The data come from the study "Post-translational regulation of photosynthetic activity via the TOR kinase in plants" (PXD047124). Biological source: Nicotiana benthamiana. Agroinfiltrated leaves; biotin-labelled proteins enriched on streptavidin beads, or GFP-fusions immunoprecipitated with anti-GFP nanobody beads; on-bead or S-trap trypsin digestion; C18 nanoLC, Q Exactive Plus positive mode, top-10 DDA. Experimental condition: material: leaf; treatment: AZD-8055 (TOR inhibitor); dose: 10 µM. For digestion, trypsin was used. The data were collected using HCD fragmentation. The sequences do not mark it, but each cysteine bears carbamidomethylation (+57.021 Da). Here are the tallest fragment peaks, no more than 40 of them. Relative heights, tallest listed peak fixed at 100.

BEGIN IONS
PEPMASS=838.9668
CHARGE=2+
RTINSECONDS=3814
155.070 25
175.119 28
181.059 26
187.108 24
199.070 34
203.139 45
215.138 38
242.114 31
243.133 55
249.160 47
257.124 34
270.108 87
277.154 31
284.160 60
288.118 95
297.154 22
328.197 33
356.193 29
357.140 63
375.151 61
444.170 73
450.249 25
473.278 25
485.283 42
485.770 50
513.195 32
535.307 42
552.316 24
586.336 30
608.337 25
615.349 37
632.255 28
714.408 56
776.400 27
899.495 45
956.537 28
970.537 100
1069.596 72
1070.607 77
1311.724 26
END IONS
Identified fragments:
203.139	y2 +LA
608.337	y5 +LEY
356.193	b5
552.316	b7 +PV
899.495	b10 +YLA
970.537	b11 +A
1069.596	b12 +V
1311.724	b14 +LE
328.197	a5
257.124	internal GAGA
297.154	internal AGAP
473.278	internal PVYL
615.349	internal PVYLAA
1070.607	b12 M+1
Best hit: VGAGAPVYLAAVLEYLA
P(correct): 0.90
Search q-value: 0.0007
Precursor neutral mass: 1675.919 Da
Cleavage: one end was not made by the enzyme